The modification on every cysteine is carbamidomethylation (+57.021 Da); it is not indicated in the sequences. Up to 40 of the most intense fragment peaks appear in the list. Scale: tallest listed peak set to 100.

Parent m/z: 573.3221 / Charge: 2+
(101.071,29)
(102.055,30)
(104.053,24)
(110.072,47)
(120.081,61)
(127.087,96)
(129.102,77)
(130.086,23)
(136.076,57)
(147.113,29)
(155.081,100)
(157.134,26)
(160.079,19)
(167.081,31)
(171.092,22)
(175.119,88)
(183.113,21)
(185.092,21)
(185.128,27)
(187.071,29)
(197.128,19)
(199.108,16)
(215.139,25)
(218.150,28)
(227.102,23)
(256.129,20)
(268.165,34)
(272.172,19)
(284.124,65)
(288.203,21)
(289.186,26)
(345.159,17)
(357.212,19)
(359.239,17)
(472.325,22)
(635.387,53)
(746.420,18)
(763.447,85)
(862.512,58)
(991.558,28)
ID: GPEVQYLALR 99%
Share of listed intensity explained: 60%
Bonds covered: 8 of 9
Source protein: AP complex subunit beta (NCU05232, Q7S8H6)
Residues: 302-311
Neutral mass: 1144.630 Da
Residues the ladder does not order: G1-P2
Ions assigned:
(101.071,29) [Imm-Q]
(102.055,30) [Imm-E]
(104.053,24) [n/a]
(110.072,47) [n/a]
(120.081,61) [n/a]
(127.087,96) [a2]
(129.102,77) [n/a]
(130.086,23) [n/a]
(136.076,57) [Imm-Y]
(147.113,29) [n/a]
(155.081,100) [b2]
(157.134,26) [int LA-CO]
(160.079,19) [n/a]
(167.081,31) [n/a]
(171.092,22) [n/a]
(175.119,88) [y1]
(183.113,21) [n/a]
(185.092,21) [n/a]
(185.128,27) [int LA]
(187.071,29) [n/a]
(197.128,19) [n/a]
(199.108,16) [int PE-CO]
(215.139,25) [n/a]
(218.150,28) [n/a]
(227.102,23) [int PE]
(256.129,20) [a3]
(268.165,34) [n/a]
(272.172,19) [n/a]
(284.124,65) [b3]
(288.203,21) [y2]
(289.186,26) [n/a]
(345.159,17) [n/a]
(357.212,19) [n/a]
(359.239,17) [y3]
(472.325,22) [y4]
(635.387,53) [y5]
(746.420,18) [y6-NH3]
(763.447,85) [y6]
(862.512,58) [y7]
(991.558,28) [y8]

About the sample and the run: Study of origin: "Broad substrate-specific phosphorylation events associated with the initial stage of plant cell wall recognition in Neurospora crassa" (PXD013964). Taxonomy: Neurospora crassa. Sample conditions: strain: FGSC 2489; genotype: wild type; medium: Vogel's salts, pre-grown on 2% sucrose; treatment: glucomannodextrins; dose: 2 mM; time: 2 minute. The protease here was trypsin. Instrument of acquisition: Q Exactive.